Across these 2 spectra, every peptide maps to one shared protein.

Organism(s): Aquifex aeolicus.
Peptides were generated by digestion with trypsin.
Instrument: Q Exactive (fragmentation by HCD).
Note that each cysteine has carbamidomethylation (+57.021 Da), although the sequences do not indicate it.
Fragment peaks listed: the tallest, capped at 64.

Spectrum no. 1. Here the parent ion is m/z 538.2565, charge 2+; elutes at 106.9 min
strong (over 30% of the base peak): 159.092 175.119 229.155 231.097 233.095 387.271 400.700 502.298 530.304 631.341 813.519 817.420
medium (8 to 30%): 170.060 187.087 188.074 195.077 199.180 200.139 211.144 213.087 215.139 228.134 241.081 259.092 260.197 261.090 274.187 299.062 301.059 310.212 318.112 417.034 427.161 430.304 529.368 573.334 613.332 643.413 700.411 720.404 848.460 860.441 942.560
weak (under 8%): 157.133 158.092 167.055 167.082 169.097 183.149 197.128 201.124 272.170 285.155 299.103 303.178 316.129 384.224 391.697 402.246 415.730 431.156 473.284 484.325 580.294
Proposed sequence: EEWEDLVR
Estimated probability: 99%
Close rivals: none in contention
Peak annotations:
175.12 → y1 +R
274.19 → y2 +V
387.27 → y3 +L
502.30 → y4 +D
631.34 → y5 +E
817.42 → y6 +W
259.09 → b2 +EE
158.09 → y1-NH3
613.33 → y5-H2O
400.70 → y6-NH3 2+
241.08 → b2-H2O
427.16 → b3-H2O
231.10 → a2
316.13 → int. EW
431.16 → int. WED
159.09 → Imm-W

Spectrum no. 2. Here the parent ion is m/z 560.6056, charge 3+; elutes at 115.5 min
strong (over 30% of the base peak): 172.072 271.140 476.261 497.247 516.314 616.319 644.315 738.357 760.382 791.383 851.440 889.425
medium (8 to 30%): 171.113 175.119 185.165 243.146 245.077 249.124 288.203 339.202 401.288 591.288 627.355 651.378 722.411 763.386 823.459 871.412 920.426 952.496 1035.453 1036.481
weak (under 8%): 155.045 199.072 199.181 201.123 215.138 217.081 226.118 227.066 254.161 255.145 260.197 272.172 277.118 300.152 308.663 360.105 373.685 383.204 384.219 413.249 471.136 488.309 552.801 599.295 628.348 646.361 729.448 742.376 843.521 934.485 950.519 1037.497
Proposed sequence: RPENFFEDEDLIR
Estimated probability: 99%
Close rivals: none in contention
Peak annotations:
175.12 → y1 +R
288.20 → y2 +I
401.29 → y3 +L
516.31 → y4 +D
760.38 → y6 +DE
889.43 → y7 +E
254.16 → b2 +RP
383.20 → b3 +E
497.25 → b4 +N
249.12 → b4 2+
644.32 → b5 +F
791.38 → b6 +F
920.43 → b7 +E
1035.45 → b8 +D
742.38 → y6-H2O
871.41 → y7-H2O
616.32 → a5
763.39 → a6
217.08 → int. ED-CO
227.07 → int. ED-H2O
245.08 → int. ED
277.12 → int. FE
360.11 → int. DED

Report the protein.
DNA-directed RNA polymerase subunit beta (rpoB, O67762).

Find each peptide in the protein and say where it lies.
EEWEDLVR (316-323), RPENFFEDEDLIR (1101-1113).

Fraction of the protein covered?
Residues covered: 21; residues in the protein: 1468; coverage: 1%.